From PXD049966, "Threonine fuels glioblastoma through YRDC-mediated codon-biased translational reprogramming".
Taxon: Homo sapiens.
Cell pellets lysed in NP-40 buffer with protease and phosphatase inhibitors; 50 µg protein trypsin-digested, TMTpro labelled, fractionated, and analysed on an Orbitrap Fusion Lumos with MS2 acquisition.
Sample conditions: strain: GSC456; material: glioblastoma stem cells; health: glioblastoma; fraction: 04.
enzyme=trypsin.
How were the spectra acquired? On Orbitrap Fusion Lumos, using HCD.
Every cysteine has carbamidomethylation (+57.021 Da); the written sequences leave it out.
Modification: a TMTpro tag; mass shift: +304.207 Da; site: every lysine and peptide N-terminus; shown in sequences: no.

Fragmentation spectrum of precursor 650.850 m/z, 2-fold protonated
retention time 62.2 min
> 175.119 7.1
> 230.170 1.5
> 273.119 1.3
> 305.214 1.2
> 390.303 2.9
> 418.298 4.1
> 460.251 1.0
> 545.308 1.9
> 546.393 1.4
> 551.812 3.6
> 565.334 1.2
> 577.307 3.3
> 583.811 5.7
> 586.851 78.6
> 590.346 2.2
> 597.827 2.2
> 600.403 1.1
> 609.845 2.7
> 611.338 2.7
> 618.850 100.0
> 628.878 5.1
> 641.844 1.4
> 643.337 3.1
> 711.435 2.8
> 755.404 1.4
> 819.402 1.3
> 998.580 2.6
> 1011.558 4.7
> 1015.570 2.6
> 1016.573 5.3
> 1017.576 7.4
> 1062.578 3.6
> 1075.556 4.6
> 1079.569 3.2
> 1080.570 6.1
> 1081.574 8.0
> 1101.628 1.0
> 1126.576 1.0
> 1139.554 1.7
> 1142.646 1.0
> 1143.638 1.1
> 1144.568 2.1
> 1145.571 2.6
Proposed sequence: LM(+15.99)VSM(+15.99)LDR - probable
Modified residues: oxidation on M2 and oxidation on M5
Chemical formula: C48[13C]7H98N12[15N]2O17S2
Theoretical neutral mass: 1299.6851 Da
Matched intensity: 44%
From protein: Sorcin (SRI, P30626)
Position in protein: 77-84
Precursor neutral mass: 1299.685 Da
Peaks accounted for:
| m/z | ion |
|---|---|
| 175.12 | y1 |
| 273.12 | y2-NH3 |
| 305.21 | whole tag |
| 390.30 | a1 |
| 418.30 | b1 |
| 565.33 | b2 |
| 600.40 | b3-CH4SO |
| 618.85 | prec-CH4SO²⁺ |
| 641.84 | prec-H2O²⁺ |
| 819.40 | y7-CH4SO |
| 1011.56 | b6 |
| 1062.58 | b7-CH4SO |
| 1126.58 | b7 |